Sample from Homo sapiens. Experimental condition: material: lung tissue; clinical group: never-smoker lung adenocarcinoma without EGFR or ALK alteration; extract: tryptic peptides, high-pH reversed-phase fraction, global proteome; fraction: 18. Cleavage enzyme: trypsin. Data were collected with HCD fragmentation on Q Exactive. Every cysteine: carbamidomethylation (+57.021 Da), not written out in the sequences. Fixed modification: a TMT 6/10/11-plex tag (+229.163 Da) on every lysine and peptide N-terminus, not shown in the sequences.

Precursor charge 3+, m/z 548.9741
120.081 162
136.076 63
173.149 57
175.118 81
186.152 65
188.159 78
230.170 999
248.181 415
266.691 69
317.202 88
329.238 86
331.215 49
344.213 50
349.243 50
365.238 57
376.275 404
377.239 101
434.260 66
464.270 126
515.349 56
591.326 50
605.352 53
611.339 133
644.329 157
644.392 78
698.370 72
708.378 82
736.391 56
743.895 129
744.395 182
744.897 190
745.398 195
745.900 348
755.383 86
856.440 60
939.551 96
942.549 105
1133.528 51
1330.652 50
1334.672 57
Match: SFFSGTQERK
Confidence: 99%
Modified residues: only the fixed ones
Chemical formula: C68[13C]8H119N17[15N]2O21
Precursor error: -2.0 ppm
Matched intensity: 44%
Bond coverage: 8 of 9
Protein: Integrin alpha-1 (ITGA1, P56199)
Position in protein: 735-744
Organism: Homo sapiens
Assigned peaks: immonium F = 120.081; cleaved tag = 230.170; y2^2 = 266.691; b1 = 317.202; y3^2 = 331.215; y1 = 376.275; b2 = 464.270; y2-NH3 = 515.349; y8^2 = 591.326; b3 = 611.339; y3-NH3 = 644.392; b4 = 698.370; b6 = 856.440